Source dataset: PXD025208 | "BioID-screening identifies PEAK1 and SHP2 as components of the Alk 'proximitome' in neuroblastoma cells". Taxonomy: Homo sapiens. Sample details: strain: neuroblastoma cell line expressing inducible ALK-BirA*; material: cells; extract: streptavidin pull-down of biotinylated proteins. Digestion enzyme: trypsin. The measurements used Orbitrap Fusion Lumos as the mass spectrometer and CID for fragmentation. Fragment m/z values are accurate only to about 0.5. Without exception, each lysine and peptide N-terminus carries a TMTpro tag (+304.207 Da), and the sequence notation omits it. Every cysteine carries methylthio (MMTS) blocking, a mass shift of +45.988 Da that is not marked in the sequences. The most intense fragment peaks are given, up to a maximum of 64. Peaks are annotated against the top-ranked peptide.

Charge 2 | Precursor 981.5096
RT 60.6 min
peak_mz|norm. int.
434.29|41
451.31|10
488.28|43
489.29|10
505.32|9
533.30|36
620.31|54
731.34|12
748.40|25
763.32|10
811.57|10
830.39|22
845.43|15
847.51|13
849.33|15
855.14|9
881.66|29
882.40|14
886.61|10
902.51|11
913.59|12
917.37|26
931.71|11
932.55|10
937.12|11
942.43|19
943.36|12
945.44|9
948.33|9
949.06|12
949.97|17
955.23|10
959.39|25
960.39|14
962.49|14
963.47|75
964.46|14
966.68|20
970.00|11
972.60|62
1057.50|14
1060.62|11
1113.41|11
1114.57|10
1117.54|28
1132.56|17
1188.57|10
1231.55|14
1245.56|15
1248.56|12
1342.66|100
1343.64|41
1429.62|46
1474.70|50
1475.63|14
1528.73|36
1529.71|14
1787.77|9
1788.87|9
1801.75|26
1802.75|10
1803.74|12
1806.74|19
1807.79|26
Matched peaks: y4 (488.28) | y6 +QD (731.34) | y7 +V (830.39) | y8 +E (959.39) | y9 +T (1060.62) | y10 +G (1117.54) | y11 +A (1188.57) | y12 +G (1245.56) | y13 +P (1342.66) | y14 +S (1429.62) | y15 +V (1528.73) | b1 +E (434.29) | b2 +V (533.30) | b3 +S (620.31) | b6 +PGA (845.43) | b7 +G (902.51) | b9 +TE (1132.56) | b10 +V (1231.55) | b12 +QD (1474.70) | b15 +ALE (1787.77) | y8-NH3 (942.43) | a2 (505.32) | parent-H2O++ (972.60) | y4 iso1 (489.29) | y8-NH3 iso1 (943.36) | y8 iso1 (960.39) | y13 iso1 (1343.64) | b12 iso1 (1475.63) | y15 iso1 (1529.71) | b15 iso1 (1788.87)
Top candidate: EVSPGAGTEVQDALER (0.99)
Modified residues: only the fixed ones
Molecular formula: C76[13C]7H137N21[15N]2O31
Monoisotopic mass: 1961.0026 Da
Error: +1.0 ppm
Share of listed intensity explained: 59%
Bond coverage: 12 of 15
Protein: NAD(+) hydrolase SARM1 (SARM1, Q6SZW1)
Species: Homo sapiens
Order not shown by the fragments: Q11-D12, A13-E15